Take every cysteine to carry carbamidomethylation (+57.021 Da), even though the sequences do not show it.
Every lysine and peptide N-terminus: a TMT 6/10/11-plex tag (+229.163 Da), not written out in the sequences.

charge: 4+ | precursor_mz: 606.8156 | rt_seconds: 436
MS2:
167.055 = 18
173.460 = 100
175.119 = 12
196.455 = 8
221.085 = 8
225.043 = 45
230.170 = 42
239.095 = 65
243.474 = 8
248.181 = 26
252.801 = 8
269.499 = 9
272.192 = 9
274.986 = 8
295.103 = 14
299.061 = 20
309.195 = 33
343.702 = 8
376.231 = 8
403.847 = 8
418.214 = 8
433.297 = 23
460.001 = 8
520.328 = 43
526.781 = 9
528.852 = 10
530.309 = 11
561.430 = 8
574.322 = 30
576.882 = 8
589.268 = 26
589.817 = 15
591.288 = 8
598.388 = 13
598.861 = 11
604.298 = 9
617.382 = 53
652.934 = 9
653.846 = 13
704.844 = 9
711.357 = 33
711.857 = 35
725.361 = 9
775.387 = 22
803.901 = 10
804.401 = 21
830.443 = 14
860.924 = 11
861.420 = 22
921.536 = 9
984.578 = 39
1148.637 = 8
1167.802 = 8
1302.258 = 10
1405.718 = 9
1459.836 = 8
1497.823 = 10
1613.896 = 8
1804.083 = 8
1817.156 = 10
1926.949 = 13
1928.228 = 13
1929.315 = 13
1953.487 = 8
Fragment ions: 433.297 [y2 +GK] | 520.328 [y3 +S] | 617.382 [y4 +P] | 309.195 [y4^2+] | 589.817 [b9^2+] | 653.846 [b10^2+ +Q] | 711.357 [b11^2+ +D] | 775.387 [b12^2+ +Q] | 803.901 [b13^2+ +G] | 860.924 [b14^2+ +N] | 343.702 [y5-H2O^2+] | 230.170 [tag ion] | 711.857 [b11^2+ 13C] | 861.420 [b14^2+ 13C]
Best match: AHRGTQNPSQDQGNSPSGK - confident
Molecular formula: C93[13C]8H164N32[15N]2O35
Calculated mass: 2423.2307 Da
Error: +1.1 ppm
Cleavages seen: 9 of 18
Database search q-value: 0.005
Protein: Semenogelin-1 (SEMG1, P04279)

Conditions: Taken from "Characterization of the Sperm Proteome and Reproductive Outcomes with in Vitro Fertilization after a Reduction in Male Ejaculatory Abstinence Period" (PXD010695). Species: Homo sapiens. Conditions of this sample: material: sperm from semen; clinical group: normal. The protein sample was treated with trypsin for digestion. Mass spectrometer Orbitrap Fusion, fragmentation HCD.